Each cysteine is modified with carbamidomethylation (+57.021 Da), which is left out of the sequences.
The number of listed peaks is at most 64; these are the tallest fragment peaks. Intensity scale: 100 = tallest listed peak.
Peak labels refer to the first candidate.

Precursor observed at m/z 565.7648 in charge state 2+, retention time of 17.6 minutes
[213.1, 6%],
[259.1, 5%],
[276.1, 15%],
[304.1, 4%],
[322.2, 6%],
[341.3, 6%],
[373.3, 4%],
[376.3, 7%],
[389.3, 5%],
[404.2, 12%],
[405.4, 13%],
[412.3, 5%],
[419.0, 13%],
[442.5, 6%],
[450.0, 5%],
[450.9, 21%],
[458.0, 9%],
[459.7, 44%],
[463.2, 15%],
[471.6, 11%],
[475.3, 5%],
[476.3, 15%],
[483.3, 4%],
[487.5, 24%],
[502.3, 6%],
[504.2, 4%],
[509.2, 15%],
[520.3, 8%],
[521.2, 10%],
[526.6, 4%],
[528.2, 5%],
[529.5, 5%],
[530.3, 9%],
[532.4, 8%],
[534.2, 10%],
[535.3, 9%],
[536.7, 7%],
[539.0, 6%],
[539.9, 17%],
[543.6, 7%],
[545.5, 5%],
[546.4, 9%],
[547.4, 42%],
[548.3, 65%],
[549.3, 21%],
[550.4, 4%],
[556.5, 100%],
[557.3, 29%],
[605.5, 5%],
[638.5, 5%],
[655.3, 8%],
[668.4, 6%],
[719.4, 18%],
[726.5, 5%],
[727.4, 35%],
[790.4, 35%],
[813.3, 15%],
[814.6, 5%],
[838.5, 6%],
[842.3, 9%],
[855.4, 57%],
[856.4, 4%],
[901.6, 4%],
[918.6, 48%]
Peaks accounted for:
463.2 y4
727.4 y6 +YT
855.4 y7 +Q
276.1 b2 +FQ
404.2 b3 +Q
668.4 b5 +YT
842.3 b7 +SS
259.1 b2-17
556.5 prec-18^2
856.4 y7 isotope
Putative peptide: FQQYTSSNR
Match confidence: highly likely, 95%
Mods: none
Matched intensity: 28%
Source protein: Sodium, potassium, lithium and rubidium/H(+) antiporter (nhaK, O32212)
Residues: 469-477
Observed mass: 1129.515 Da
Residues the ladder does not order: F1-Q2, Y4-T5, N8-R9

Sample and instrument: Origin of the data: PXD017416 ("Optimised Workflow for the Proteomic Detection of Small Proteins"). Organism of origin: Bacillus subtilis subsp. subtilis str. 168. The sample: strain: 168 trp+; material: cells; extract: trypsin digest; method: LTQ Orbitrap Elite, CID. The proteins underwent trypsin digestion. Fragmented by CID. MS2 resolution: low (0.5 m/z tolerance).